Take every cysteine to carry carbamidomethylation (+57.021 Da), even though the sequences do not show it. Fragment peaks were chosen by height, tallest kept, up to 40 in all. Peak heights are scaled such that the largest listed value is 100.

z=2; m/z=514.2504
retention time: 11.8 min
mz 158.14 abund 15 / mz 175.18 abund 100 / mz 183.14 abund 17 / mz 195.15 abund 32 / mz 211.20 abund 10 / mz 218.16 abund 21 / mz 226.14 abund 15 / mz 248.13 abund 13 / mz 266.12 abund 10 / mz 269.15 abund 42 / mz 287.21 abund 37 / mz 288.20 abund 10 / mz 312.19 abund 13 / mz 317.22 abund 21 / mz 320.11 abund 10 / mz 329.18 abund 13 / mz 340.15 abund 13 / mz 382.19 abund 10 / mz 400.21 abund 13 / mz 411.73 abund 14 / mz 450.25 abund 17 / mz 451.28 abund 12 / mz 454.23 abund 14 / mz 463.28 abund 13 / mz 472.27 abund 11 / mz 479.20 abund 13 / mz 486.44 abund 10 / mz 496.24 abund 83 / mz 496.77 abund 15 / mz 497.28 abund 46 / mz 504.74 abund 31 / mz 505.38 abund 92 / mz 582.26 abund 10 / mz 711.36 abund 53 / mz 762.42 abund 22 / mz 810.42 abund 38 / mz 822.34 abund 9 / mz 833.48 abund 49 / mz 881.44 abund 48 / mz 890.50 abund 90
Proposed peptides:
- HGANAMEVAK: very strong
Modified residues: none
Elemental formula: C42H70N14O14S
Mass error: -5.3 ppm
Bond coverage: 8 of 9
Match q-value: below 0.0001
Organism: Prymnesium parvum
Observed mass: 1026.486 Da
Marked peaks: 218.16: y2 +AK; 317.22: y3 +V; 762.42: y7; 833.48: y8 +A; 890.50: y9 +G; 195.15: b2 +HG; 266.12: b3 +A; 451.28: b5 +NA; 226.14: b5^2; 582.26: b6 +M; 711.36: b7 +E; 810.42: b8 +V; 881.44: b9 +A; 248.13: b3-18; 505.38: prec-18^2

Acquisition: The biological source of the sample is Prymnesium parvum. Conditions of this sample: strain: 12B1; material: lyophilized cell pellet; extract: tryptic peptides (urea/SDS lysate). Digest: trypsin. The spectra come from Orbitrap Fusion, and fragmentation was by CID. The fragment scans are low resolution (about ±0.5 m/z).